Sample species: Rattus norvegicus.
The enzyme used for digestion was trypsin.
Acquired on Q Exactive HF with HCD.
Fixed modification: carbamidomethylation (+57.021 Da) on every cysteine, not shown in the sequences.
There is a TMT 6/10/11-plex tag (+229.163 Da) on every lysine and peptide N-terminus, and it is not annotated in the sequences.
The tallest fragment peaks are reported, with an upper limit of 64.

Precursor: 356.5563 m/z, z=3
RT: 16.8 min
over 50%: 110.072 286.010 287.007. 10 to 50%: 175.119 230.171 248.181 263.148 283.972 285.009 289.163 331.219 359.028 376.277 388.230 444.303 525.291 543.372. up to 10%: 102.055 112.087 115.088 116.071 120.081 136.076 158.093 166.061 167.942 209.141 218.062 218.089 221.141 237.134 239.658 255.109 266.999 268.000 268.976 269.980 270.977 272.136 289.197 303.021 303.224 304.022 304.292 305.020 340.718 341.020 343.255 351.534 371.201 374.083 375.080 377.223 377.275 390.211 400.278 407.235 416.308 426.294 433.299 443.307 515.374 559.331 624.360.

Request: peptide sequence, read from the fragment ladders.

The precursor's neutral mass is 1066.647 Da, given m/z 356.5563 and charge 3+.

With water plus a proton (19.018) as the starting point, the y ladder from the C-terminus reads:
y1 175.119: +156.101 = R
y2 289.163: +114.044 = N
y3 388.230: +99.067 = V
y4 525.291: +137.061 = H
y5 624.360: +99.069 = V
Subtracting the last y ion from MH+: 443.29 = a gap consistent with L/I + T, after taking off the terminal +229.16

b ions, from the N-terminus, starting at a proton (1.007):
b1 331.219: +330.212 = T with the terminal +229.16
b2 444.303: +113.084 = L/I
b3 543.372: +99.069 = V

Sequence matched: TLVHVNR (theoretical mass 1066.645 Da). Caveat: nothing in these steps tells L from I.

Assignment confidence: 99%
Matched peaks:
imm(H) 110.072
imm(R-NH3) 112.087
y1-NH3 158.093
y1 175.119
VH-CO internal 209.141
whole tag 230.171
VH internal 237.134
y4^2 263.148
y2-NH3 272.136
y2 289.163
a1 303.224
b1 331.219
b4^2 340.718
y3-NH3 371.201
y3 388.230
a2 416.308
b2-H2O 426.294
b2 444.303
a3 515.374
y4 525.291
b3 543.372
y5 624.360